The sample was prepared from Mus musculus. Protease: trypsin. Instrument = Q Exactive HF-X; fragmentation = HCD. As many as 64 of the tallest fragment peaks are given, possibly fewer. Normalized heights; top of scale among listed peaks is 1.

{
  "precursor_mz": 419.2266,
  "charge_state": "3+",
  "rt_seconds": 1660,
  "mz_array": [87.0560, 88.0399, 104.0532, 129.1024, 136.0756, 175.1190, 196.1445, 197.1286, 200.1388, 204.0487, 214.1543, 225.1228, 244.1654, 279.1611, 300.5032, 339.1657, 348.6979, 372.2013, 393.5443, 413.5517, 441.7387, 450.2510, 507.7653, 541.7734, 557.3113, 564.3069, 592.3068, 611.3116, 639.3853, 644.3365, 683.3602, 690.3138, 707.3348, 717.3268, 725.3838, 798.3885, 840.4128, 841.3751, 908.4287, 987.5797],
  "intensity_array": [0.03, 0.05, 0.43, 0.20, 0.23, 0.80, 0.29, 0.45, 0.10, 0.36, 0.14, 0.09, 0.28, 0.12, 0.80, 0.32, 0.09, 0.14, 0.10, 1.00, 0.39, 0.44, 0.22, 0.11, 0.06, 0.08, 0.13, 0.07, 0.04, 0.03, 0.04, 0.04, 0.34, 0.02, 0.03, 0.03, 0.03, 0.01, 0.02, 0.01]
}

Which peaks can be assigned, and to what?
413.5517 [p-NH3³⁺], 300.5032 [y6³⁺], 175.1190 [y1], 450.2510 [y6²⁺], 441.7387 [y6-NH3²⁺], 339.1657 [b3-H2O], 507.7653 [y7²⁺], 214.1543 [a2], 279.1611 [y4²⁺], 225.1228 [b2-NH3], 348.6979 [y5-NH3²⁺], 564.3069 [y8²⁺], 557.3113 [y4], 88.0399 [immonium D], 908.4287 [b7-NH3]

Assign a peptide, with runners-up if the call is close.
#1 QLDWRPERR (prob. 0.99)